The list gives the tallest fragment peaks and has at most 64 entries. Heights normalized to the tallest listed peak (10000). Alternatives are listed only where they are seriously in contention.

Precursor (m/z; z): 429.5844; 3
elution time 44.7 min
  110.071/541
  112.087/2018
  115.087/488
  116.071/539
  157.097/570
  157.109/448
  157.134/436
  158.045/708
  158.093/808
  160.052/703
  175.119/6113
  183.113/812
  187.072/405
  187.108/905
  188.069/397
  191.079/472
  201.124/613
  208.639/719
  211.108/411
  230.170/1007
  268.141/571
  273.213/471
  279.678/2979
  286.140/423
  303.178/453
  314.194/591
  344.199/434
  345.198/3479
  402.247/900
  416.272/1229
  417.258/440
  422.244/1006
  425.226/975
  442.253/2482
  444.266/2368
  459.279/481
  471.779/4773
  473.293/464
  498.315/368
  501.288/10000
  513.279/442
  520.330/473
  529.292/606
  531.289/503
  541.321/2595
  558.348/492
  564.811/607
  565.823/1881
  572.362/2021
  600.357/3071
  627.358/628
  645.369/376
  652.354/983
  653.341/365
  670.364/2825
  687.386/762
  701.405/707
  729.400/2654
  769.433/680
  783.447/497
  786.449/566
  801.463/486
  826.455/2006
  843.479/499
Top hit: [TMT6plex]-DVGVEVQRR
ID confidence: 99%
Modifications: a TMT 6/10/11-plex tag on the N-terminus
Elemental formula: C51[13C]4H96N17[15N]O17
Calculated monoisotopic mass: 1285.7305 Da
Mass error: +0.6 ppm
Share of listed intensity explained: 75%
Cleavages seen: 7 of 8
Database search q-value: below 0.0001
Organism: Drosophila melanogaster
Measured neutral mass: 1285.731 Da
Order not shown by the fragments: Q7-R8
Peak assignments:
y(1) 175.119
y(3) 459.279
y(4) 558.348
y(4)++ 279.678
y(5) 687.386
y(5)++ 344.199
y(7) 843.479
y(7)++ 422.244
y(8)++ 471.779
b(1) 345.198
b(2) 444.266
b(3) 501.288
b(4) 600.357
b(5) 729.400
y(1)-H2O 157.109
y(1)-NH3 158.093
y(2)-NH3 314.194
y(3)-NH3 442.253
y(4)-NH3 541.321
y(5)-NH3 670.364
y(6)-NH3 769.433
y(7)-NH3 826.455
a(2) 416.272
a(3) 473.293
a(4) 572.362
a(5) 701.405
int VG 157.097
int GVE 286.140
int EVQR 513.279
Imm-R-NH3 112.087
tag ion 230.170

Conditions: Species: Drosophila melanogaster. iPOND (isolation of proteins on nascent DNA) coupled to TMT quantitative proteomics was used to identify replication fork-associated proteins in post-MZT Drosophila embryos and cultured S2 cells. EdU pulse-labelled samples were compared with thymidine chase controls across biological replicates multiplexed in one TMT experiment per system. The sample: extract: iPOND streptavidin pull-down of EdU-labelled nascent chromatin; multiplexed conditions: EdU pulse and thymidine chase replicates. Peptides were generated by digestion with trypsin. Ions fragmented via HCD.